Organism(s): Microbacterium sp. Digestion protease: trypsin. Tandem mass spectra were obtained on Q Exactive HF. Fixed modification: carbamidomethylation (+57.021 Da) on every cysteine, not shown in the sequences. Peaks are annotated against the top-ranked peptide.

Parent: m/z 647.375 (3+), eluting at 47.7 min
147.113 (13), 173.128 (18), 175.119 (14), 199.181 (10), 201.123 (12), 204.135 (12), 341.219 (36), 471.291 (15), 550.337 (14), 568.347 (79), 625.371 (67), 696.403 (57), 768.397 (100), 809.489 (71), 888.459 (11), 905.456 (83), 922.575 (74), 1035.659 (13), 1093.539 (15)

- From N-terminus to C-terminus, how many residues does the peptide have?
  Its length is 19 residues.

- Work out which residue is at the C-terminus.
  K, that is, lysine.

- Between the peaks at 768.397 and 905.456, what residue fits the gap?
  Peak-to-peak difference 137.059; matches histidine (H), residue mass 137.059.

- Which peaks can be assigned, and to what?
  y1 147.113
y2 204.135
y5 471.291
y6 568.347
y7 625.371
y8 696.403
y9 809.489
y10 922.575
y11 1035.659
b7 768.397
b8 905.456

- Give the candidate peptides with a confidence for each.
  1. IQSRPADHILLAGPPGLGK - 99%

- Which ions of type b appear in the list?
  b7 and b8.

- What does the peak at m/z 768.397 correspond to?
  m/z 768.397 is assigned as b7, that is, the first 7 residues (IQSRPAD), charge 1+.